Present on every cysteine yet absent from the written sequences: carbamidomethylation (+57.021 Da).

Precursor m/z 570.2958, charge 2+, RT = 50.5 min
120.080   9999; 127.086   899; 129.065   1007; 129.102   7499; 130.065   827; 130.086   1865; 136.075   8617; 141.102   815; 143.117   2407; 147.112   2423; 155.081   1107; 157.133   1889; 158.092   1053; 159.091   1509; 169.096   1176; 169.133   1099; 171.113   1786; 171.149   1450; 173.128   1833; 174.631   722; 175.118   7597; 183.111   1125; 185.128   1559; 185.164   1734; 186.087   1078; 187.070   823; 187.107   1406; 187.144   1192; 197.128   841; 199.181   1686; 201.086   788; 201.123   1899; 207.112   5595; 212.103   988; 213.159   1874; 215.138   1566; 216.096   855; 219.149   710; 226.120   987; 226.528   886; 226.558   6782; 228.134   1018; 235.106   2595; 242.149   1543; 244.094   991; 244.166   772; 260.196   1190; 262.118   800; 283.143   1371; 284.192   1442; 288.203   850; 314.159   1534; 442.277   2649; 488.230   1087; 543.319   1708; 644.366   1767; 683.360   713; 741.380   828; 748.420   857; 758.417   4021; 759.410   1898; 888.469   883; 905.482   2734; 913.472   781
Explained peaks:
- immonium F, 120.080
- immonium Y, 136.075
- y1-17, 158.092
- y1, 175.118
- a2, 207.112
- b2, 235.106
- y4, 442.277
- y5, 543.319
- y6, 644.366
- y7-17, 741.380
- y7, 758.417
- y8-17, 888.469
- y8, 905.482
Likeliest peptide: AYFNTTPLGR (confidence 0.99)
Mass error: -0.1 ppm; Explained intensity: 40%; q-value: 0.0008; Neutral mass: 1138.577 Da; Order not fixed by the main ion series: A1-Y2, P7-G9

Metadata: Experimental condition: material: tomb wall material. Digestion of the proteins employed trypsin. Mass spectrometer used: Orbitrap Exploris 480.